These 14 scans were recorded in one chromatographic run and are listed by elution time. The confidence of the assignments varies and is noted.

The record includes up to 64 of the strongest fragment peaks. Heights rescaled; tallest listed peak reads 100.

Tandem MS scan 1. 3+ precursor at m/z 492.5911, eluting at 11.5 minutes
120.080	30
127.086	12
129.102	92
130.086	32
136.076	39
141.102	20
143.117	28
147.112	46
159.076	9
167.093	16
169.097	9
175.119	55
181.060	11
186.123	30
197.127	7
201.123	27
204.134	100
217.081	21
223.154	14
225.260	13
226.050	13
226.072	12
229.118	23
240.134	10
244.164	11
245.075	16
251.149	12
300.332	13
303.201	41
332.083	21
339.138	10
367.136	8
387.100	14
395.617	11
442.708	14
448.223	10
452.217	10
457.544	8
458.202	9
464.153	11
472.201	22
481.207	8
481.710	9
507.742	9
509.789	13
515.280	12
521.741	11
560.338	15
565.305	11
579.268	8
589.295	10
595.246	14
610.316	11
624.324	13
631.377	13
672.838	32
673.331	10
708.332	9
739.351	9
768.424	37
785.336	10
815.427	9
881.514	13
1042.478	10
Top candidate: [+27.9949]-LSGGDHIHAGTVVGK [85%]
Mods: formylation on the N-terminus; Elemental formula: C63H102N20O21; Protein: Ribulose bisphosphate carboxylase large chain (rbcL, O03042)
Labelled peaks:
ion	m/z
y1	147.112
y2	204.134
y3	303.201
y6	560.338
y7	631.377
y8	768.424
y9	881.514
y10++	509.789
y13++	624.324
b2	229.118
b6	595.246
b7	708.332
y1-H2O	129.102
y1-NH3	130.086
y2-H2O	186.123
a2	201.123
internal-GGDH	367.136

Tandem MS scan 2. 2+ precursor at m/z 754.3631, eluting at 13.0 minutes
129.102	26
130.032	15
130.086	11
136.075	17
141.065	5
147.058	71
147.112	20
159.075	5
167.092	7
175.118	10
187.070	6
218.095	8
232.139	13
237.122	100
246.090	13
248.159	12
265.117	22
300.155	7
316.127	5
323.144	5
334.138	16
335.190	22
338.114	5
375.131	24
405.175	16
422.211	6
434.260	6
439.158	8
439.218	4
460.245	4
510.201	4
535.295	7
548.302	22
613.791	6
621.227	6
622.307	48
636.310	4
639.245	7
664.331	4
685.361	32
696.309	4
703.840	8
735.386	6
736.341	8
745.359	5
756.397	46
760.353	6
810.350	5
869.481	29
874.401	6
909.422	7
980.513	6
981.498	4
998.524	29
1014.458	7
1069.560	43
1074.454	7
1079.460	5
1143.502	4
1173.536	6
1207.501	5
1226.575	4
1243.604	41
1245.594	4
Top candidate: TYC[+71.0371]AEIAHNVSTK [90%]
Mods: propionamide on C3; Elemental formula: C64H102N18O22S; Protein: Large ribosomal subunit protein eL32z (RPL32A, P49211)
Labelled peaks:
ion	m/z
y1	147.112
y2	248.159
y3	335.190
y4	434.260
y5	548.302
y6	685.361
y7	756.397
y8	869.481
y9	998.524
y10	1069.560
y11	1243.604
y11++	622.307
y12++	703.840
b2	265.117
b3	439.158
b4	510.201
b5	639.245
b9	1074.454
b10	1173.536
y1-H2O	129.102
y1-NH3	130.086
y9-H2O	980.513
y9-NH3	981.498
y11-NH3	1226.575
y11-NH3++	613.791
b5-H2O	621.227
a2	237.122
prec-H2O++	745.359
internal-C[+71.0371]A-CO	218.095
internal-C[+71.0371]A	246.090
internal-AHN	323.144
internal-YC[+71.0371]	338.114
internal-C[+71.0371]AE	375.131
internal-AHNV	422.211
Imm-Y	136.075

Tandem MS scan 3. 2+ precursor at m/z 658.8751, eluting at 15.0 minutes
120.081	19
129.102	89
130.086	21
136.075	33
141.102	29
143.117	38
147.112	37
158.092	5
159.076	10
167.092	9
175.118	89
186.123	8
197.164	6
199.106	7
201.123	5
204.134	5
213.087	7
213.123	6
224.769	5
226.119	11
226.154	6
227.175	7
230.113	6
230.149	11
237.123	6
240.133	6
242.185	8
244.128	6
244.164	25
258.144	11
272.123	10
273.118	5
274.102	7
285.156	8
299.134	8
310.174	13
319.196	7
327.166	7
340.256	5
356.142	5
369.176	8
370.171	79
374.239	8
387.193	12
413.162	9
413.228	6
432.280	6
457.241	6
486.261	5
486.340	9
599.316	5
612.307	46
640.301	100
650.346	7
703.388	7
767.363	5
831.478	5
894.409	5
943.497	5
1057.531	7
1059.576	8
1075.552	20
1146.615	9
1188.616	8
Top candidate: KLSE[+57.0215]VTVENLK [35%]
Labelled peaks:
ion	m/z
y1	147.112
y3	374.239
y6	703.388
y9	1075.552
y10	1188.616
b2	242.185
b8	943.497
b9	1057.531
y1-H2O	129.102
y1-NH3	130.086
y4-NH3	486.261
prec-NH3++	650.346

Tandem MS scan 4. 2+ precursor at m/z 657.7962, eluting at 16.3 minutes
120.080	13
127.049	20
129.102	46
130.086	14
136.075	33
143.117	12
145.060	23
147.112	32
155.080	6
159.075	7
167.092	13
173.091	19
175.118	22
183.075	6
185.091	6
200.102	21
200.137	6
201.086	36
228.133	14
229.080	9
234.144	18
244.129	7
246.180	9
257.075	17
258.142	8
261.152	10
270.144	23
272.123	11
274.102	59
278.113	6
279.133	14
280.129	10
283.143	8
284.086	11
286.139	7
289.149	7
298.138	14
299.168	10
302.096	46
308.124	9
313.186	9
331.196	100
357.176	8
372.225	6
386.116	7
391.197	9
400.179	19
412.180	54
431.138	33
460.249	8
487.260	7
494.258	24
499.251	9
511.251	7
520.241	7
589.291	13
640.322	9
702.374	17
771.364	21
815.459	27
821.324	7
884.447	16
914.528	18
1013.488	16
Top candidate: [+57.0215]-DEEINYYPSK [30%]; D[+57.0215]EEINYYPSK [20%]; DE[+57.0215]EINYYPSK [20%]
Labelled peaks (first sequence):
ion	m/z
y1	147.112
y2	234.144
y3	331.196
y4	494.258
y6	771.364
y7	884.447
y8	1013.488
b2	302.096
b3	431.138
b6	821.324
y1-H2O	129.102
y1-NH3	130.086
y3-H2O	313.186
b2-H2O	284.086
a1	145.060
a2	274.102
internal-PS	185.091
internal-IN-CO	200.137
internal-IN	228.133
internal-NY	278.113
internal-EIN	357.176
internal-INY	391.197
internal-EINY	520.241
Imm-Y	136.075

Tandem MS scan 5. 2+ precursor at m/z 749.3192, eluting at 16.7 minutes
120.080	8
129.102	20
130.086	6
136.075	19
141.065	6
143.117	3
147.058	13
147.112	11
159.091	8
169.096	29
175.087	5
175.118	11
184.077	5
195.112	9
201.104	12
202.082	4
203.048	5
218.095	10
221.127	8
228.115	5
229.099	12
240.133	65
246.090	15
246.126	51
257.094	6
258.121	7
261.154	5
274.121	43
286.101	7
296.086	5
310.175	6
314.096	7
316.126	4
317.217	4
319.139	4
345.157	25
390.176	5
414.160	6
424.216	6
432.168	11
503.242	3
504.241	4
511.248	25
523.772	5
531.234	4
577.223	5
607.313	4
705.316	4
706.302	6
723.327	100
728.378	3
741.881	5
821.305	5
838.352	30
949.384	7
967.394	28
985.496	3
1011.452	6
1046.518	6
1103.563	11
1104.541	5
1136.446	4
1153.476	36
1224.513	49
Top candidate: VC[+71.0371]AWEDPDSNYK [75%]
Labelled peaks:
ion	m/z
y1	147.112
y2	310.175
y3	424.216
y4	511.248
y6	723.327
y7	838.352
y8	967.394
y9	1153.476
y10	1224.513
b2	274.121
b3	345.157
b4	531.234
y1-H2O	129.102
y1-NH3	130.086
y6-H2O	705.316
y6-NH3	706.302
y8-H2O	949.384
y9-NH3	1136.446
a2	246.126
a4	503.242
internal-SN	202.082
internal-C[+71.0371]A-CO	218.095
internal-C[+71.0371]A	246.090
internal-AW	258.121
internal-WE	316.126
internal-PDSN	414.160
internal-C[+71.0371]AW	432.168
internal-PDSNY	577.223
Imm-Y	136.075
Imm-W	159.091

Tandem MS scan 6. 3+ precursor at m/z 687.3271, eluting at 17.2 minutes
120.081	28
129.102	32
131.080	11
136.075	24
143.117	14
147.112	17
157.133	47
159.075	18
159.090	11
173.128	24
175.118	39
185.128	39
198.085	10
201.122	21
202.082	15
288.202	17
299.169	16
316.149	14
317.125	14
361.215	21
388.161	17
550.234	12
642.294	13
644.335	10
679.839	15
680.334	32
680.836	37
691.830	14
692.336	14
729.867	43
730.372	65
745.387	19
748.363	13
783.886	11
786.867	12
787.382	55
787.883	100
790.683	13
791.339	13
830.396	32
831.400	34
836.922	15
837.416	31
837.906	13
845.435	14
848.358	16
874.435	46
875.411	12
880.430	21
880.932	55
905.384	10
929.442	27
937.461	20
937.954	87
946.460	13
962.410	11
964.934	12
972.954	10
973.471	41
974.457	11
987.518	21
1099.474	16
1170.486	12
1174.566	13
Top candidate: ASGDYAIVIAH[+57.0215]NPDSDTTR [25%]; ASGDYAIVIAHNPD[+57.0215]SDTTR [5%]; ASGDYAIVIAHNPDSD[+57.0215]TTR [5%]
Labelled peaks (first sequence):
ion	m/z
y1	175.118
y7	791.339
y8	905.384
y9	1099.474
y9++	550.234
y10	1170.486
y11++	642.294
y12++	691.830
y13++	748.363
y14++	783.886
b2	159.075
b3-H2O	198.085
a2	131.080
Imm-Y	136.075
y12++ isotope	692.336

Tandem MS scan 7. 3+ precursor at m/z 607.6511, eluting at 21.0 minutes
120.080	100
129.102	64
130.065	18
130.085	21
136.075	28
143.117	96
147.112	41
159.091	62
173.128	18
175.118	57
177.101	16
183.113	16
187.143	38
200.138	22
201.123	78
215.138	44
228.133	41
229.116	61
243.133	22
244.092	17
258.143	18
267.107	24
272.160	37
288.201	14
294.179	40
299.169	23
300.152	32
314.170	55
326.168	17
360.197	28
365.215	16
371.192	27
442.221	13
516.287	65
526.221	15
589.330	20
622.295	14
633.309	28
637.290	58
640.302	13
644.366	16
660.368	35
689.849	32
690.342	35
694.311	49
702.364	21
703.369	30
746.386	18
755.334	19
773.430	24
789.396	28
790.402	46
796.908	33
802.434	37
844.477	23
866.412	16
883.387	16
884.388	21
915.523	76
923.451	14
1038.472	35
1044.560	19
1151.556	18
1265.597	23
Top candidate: VETLLNLDTKPYSD[+57.0215]R [55%]; VETLLNLD[+57.0215]TKPYSDR [10%]; VETLLNLDTK[+57.0215]PYSDR [5%]
Labelled peaks (first sequence):
ion	m/z
y1	175.118
y5	694.311
y7	923.451
y8	1038.472
y9	1151.556
y10	1265.597
y10++	633.309
y11++	689.849
y12++	746.386
y13++	796.908
b2	229.116
a2	201.123
internal-DTKP	442.221
Imm-Y	136.075

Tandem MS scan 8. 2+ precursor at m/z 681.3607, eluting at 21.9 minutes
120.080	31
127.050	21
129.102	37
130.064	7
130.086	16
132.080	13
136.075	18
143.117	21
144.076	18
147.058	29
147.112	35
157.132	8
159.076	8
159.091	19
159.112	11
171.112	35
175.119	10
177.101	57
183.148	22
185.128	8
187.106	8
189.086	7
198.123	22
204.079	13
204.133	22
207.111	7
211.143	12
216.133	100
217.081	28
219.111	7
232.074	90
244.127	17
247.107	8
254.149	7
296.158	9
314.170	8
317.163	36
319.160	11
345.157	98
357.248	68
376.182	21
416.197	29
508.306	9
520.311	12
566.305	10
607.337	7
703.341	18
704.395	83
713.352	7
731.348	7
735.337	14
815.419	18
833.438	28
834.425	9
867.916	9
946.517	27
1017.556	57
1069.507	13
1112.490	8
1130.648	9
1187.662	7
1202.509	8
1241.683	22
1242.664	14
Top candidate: C[+71.0371]GIAIEPSYPIK [90%]
Mods: propionamide on C1; Elemental formula: C62H100N14O18S
Labelled peaks:
ion	m/z
y1	147.112
y3	357.248
y4	520.311
y5	607.337
y6	704.395
y7	833.438
y8	946.517
y9	1017.556
y10	1130.648
y11	1187.662
b2	232.074
b3	345.157
b4	416.197
y1-H2O	129.102
y1-NH3	130.086
y7-H2O	815.419
a1	147.058
a2	204.079
a3	317.163
internal-GI-CO	143.117
internal-IA-CO	157.132
internal-GI	171.112
internal-PI-CO	183.148
internal-IA	185.128
internal-PI	211.143
internal-AIE-H2O	296.158
internal-AIE	314.170
Imm-Y	136.075

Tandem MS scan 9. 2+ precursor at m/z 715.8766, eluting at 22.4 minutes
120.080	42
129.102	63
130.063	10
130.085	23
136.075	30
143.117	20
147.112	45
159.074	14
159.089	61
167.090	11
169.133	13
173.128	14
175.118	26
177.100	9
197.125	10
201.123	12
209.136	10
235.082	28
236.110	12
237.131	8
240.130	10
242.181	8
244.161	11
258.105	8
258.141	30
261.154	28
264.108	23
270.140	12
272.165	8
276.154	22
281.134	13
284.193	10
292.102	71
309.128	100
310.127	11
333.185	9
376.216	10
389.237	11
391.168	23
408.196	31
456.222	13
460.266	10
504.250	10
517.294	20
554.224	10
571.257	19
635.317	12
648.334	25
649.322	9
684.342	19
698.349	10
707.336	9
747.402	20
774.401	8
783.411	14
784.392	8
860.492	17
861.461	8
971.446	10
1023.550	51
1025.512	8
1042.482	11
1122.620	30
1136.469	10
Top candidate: [+57.0215]-NHVYLVMGAIEK [45%]; NH[+57.0215]VYLVMGAIEK [30%]
Labelled peaks (first sequence):
ion	m/z
y1	147.112
y2	276.154
y3	389.237
y5	517.294
y6	648.334
y7	747.402
y8	860.492
y9	1023.550
y10	1122.620
b2	309.128
b3	408.196
b4	571.257
b5	684.342
b6	783.411
y1-H2O	129.102
y1-NH3	130.085
y2-H2O	258.141
b2-NH3	292.102
b3-NH3	391.168
a2	281.134
Imm-Y	136.075

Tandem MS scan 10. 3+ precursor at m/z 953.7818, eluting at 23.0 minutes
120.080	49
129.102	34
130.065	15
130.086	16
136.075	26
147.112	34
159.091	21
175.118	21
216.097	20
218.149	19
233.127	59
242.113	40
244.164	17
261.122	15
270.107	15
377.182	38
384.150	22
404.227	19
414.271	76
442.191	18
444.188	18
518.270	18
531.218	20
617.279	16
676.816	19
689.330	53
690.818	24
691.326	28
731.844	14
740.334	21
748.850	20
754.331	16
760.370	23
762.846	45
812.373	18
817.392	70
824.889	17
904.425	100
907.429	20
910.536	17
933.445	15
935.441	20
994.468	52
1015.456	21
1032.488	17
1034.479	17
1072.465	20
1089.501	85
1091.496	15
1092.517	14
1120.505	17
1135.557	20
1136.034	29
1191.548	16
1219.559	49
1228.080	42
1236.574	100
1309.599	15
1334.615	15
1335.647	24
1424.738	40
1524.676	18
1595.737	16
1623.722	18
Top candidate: SGPYGQTFRPD[+57.0215]NFVFGQSGAGNNWAK [70%]
Labelled peaks:
ion	m/z
y1	147.112
y2	218.149
y3	404.227
y4	518.270
y6	689.330
y7	760.370
y8	817.392
y9	904.425
y10	1032.488
y11	1089.501
y12	1236.574
y13	1335.647
y22++	1228.080
y23++	1309.599
b3	242.113
b9	994.468
b13	1524.676
b13++	762.846
b14++	812.373
y1-H2O	129.102
y1-NH3	130.086
y10-NH3	1015.456
y11-NH3	1072.465
y12-NH3	1219.559
b5-H2O	444.188
b13-NH3++	754.331
internal-QS	216.097
internal-PY-CO	233.127
internal-PY	261.122
internal-PD[+57.0215]	270.107
internal-QTF	377.182
internal-PD[+57.0215]N	384.150
internal-PD[+57.0215]NF	531.218
Imm-F	120.080
Imm-Y	136.075
Imm-W	159.091

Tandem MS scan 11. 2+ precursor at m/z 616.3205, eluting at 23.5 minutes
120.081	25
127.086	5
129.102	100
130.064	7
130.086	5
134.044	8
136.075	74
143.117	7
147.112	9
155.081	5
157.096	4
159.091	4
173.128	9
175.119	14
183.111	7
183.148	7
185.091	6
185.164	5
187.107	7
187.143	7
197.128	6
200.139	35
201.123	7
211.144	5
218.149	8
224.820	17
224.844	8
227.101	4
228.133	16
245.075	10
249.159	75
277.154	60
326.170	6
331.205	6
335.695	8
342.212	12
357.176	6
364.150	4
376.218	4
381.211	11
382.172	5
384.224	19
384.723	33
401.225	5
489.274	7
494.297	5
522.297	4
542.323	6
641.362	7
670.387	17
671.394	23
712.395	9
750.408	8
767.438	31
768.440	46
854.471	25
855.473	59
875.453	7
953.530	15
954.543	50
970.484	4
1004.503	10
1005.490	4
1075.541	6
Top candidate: [+57.0215]-VAEYAFLYAK [75%]
Labelled peaks:
ion	m/z
y1	147.112
y2	218.149
y3	381.211
y4	494.297
y5	641.362
y6	712.395
y7	875.453
y8	1004.503
y9	1075.541
b1	157.096
b2	228.133
b3	357.176
y1-NH3	130.086
y2-NH3	201.123
a1	129.102
a2	200.139
internal-AEY	364.150
internal-YAF	382.172
Imm-F	120.081
Imm-Y	136.075

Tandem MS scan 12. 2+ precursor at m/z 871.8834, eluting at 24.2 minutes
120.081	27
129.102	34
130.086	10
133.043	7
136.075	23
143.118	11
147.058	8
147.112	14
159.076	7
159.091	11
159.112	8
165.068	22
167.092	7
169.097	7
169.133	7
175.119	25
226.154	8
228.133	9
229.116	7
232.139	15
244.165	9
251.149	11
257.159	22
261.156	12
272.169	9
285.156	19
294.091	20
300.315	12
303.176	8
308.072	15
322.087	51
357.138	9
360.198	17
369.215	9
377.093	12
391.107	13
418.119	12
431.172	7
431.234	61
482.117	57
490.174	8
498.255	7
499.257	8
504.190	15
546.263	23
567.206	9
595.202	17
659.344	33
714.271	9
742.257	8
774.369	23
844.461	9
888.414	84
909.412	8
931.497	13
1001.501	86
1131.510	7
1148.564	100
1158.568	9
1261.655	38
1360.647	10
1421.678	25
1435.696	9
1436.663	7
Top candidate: M[+15.9949]C[+71.0371]C[+57.0215]LFINDLDAGAGR [90%]
Mods: oxidation on M1, propionamide on C2 and carbamidomethylation on C3; Elemental formula: C71H115N21O24S3
Labelled peaks:
ion	m/z
y1	175.119
y2	232.139
y3	303.176
y4	360.198
y5	431.234
y6	546.263
y7	659.344
y8	774.369
y9	888.414
y10	1001.501
y11	1148.564
y12	1261.655
y13	1421.678
b2	322.087
b3	482.117
b4	595.202
b3-CH4SO	418.119
a2	294.091
a4	567.206
internal-IN	228.133
internal-DL	229.116
Imm-F	120.081
Imm-C(cam)	133.043

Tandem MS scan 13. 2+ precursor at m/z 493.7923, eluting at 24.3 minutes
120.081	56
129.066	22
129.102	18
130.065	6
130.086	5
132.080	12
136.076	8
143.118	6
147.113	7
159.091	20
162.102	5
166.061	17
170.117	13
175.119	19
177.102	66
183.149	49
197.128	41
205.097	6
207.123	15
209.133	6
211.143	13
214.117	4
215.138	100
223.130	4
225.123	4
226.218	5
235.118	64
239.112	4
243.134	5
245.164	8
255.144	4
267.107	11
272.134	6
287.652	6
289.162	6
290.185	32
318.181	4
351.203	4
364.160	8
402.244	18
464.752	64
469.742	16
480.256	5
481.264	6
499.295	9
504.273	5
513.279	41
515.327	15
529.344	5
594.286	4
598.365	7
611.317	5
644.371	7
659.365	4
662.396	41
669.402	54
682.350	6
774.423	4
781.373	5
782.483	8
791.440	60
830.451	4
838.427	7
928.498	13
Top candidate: [+57.0215]-FIAVGLGPR [70%]
Labelled peaks:
ion	m/z
y1	175.119
y5	499.295
y6	598.365
y7	669.402
y8	782.483
b1	205.097
b2	318.181
y2-NH3	255.144
a1	177.102
a2	290.185
Imm-F	120.081

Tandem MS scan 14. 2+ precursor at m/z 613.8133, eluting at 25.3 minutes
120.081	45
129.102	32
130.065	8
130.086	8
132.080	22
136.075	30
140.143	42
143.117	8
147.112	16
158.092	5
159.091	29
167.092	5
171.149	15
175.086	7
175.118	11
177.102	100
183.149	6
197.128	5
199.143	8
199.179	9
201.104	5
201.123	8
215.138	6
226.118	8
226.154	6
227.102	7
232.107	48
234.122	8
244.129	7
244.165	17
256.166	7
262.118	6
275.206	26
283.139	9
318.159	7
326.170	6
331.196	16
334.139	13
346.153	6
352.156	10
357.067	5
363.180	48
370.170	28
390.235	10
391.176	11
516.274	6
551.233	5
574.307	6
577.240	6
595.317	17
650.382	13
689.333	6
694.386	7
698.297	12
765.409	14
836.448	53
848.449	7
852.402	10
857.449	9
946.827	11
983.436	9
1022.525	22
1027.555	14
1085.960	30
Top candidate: [+57.0215]-FWADFIDKK [85%]
Mods: carbamidomethylation on the N-terminus; Elemental formula: C60H83N13O15
Labelled peaks:
ion	m/z
y1	147.112
y2	275.206
y3	390.235
y5	650.382
y6	765.409
y7	836.448
y8	1022.525
b2	391.176
b4	577.240
y1-H2O	129.102
y1-NH3	130.086
a1	177.102
a2	363.180
internal-DK	244.129
internal-ADF	334.139
Imm-F	120.081
Imm-W	159.091

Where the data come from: Material from Arabidopsis thaliana was analysed. Experimental condition: material: anthers; time: flower stage 12-15; extract: immunoprecipitate. For digestion, trypsin was used. The peptide ions were fragmented by HCD; the mass spectrometer was LTQ.